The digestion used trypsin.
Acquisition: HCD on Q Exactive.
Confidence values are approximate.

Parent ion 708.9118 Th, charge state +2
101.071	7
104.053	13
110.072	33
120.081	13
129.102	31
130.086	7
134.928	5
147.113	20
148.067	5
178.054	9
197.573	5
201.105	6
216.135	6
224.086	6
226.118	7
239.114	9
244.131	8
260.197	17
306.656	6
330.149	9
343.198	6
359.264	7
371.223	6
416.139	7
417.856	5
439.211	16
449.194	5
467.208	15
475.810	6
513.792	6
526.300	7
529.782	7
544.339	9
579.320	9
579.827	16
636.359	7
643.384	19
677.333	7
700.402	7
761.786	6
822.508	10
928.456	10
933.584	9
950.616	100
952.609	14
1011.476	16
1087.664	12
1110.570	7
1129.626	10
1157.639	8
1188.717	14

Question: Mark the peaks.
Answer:
imm. Q	101.07
imm. M	104.05
imm. H	110.07
y1-H2O	129.10
y1-NH3	130.09
y1	147.11
a2	201.11
internal PQ	226.12
internal TH	239.11
y2	260.20
b3	330.15
y3	359.26
a4	439.21
b4-H2O	449.19
b4	467.21
y8++	475.81
b9++	529.78
y9++	544.34
b10++	579.32
y11++	643.38
parent-NH3++	700.40
b8-NH3	928.46
y8-NH3	933.58
y8	950.62
y9	1087.66
a10	1129.63
b10	1157.64
y10	1188.72

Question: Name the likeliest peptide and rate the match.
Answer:
* MPTHPQRPLVLK, probability 99%

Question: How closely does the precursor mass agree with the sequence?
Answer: theoretical_mz=708.9108; error=+1.4 ppm.

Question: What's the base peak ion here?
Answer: m/z 950.616, ion y8, the last 8 residues (PQRPLVLK), charge 1+.

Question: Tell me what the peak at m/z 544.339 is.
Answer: m/z 544.339: y9++, the last 9 residues (HPQRPLVLK), charge 2+.